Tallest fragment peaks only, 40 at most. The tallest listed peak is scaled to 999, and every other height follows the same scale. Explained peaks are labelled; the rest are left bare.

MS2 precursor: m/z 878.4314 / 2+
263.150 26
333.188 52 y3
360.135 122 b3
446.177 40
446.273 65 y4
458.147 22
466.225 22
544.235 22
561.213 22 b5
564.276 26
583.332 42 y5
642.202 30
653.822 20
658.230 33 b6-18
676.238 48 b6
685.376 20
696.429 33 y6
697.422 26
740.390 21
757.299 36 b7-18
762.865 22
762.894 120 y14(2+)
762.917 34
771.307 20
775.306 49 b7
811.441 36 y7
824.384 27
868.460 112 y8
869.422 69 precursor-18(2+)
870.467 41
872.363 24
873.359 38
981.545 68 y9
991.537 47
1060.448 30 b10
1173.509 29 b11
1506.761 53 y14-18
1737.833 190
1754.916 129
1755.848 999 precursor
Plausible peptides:
- C[+57.0215]AQNSDVLGDIHIASR (prob. 99%)
Calculated mass: 1754.8370 Da | Error: +6.4 ppm | Share of listed intensity explained: 70% | Bond coverage: 11 of 15 | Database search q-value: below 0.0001 | From protein: Saccharopine dehydrogenase family protein (BruAb1_0361, Q57F24) | Location: 21-36 | Observed mass: 1754.848 Da

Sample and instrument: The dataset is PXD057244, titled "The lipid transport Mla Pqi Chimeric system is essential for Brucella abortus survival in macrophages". Organism of origin: Brucella abortus. The sample: material: cell lysate; extract: Strep-tag affinity pull-down of MpcA (MagStrep XT beads). Proteins were digested with trypsin. Analysis was carried out on timsTOF Pro.